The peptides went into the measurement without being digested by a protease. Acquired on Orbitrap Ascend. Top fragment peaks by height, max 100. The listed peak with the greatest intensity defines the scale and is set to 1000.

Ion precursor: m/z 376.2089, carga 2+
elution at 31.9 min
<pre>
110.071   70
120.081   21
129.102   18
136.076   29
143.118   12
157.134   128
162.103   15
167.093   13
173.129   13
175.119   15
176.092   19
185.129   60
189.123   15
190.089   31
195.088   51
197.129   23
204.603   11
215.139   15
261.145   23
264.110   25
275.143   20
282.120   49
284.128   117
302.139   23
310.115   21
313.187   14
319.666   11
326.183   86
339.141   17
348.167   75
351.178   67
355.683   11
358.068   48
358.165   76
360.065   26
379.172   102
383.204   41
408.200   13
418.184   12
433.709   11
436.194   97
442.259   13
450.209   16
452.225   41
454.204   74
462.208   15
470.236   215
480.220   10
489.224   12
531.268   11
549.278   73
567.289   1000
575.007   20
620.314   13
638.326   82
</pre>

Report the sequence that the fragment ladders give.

The precursor's neutral mass is 750.403 Da, given m/z 376.2089 and charge 2+.

y ladder (C-terminus first), start = water + proton (19.018):
y2 189.123: +170.105 = a gap that fits A + V, or G + L/I (order open)
y3 326.183: +137.060 = H
y4 383.204: +57.021 = G
y5 470.236: +87.032 = S
y6 567.289: +97.053 = P
y7 638.326: +71.037 = A
From the last y ion up to MH+: 113.08 = L/I

For the b series, read from the N-terminus and start from a proton (1.007):
b2 185.129: +184.122 = a gap that fits A + L/I (order open)
b? 620.314: +435.185 = a gap of unknown composition
Between the last b ion and the whole peptide (MH+ - H2O): 113.09 = L/I

Given the precursor mass, the b ion at 620.314 and the y ion at 189.123 break bonds that are 57.02 apart: G

The matching peptide is IAPSGHGL; 750.402 Da is its calculated mass. Caveat: nothing in these steps tells L from I.

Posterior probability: 99%
Assignments:
  567.289 y6
  470.236 y5
  157.134 a2
  379.172 internal-PSGH
  436.194 internal-PSGHG
  326.183 y3
  638.326 y7
  549.278 y6-H2O
  110.071 immonium H
  185.129 b2
  195.088 internal-GH
  282.120 internal-SGH
  452.225 y5-H2O
  383.204 y4
  264.110 internal-SGH-H2O
  275.143 y6-H2O++
  339.141 internal-SGHG
  189.123 y2
  167.093 internal-GH-CO
  620.314 b7
  319.666 y7++